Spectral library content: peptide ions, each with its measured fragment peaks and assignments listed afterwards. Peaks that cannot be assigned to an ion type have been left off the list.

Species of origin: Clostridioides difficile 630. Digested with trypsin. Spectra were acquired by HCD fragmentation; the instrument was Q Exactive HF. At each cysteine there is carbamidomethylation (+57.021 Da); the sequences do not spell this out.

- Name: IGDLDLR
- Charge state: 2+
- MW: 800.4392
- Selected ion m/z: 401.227
#M/Z, intensity, ion
143.118, 7.3, a2
158.092, 4.0, y1-NH3
171.113, 11.3, b2
175.119, 19.4, y1
201.123, 4.3, int DL-CO
229.119, 4.3, int DL
271.176, 6.4, y2-NH3
286.140, 9.3, b3
288.203, 100.0, y2
344.146, 1.7, int DLD
386.204, 3.5, y3-NH3
403.231, 7.3, y3
516.315, 27.8, y4
631.343, 22.8, y5
670.355, 1.4, y6-H2O
671.337, 1.8, y6-NH3
688.362, 99.7, y6
Probability: 99%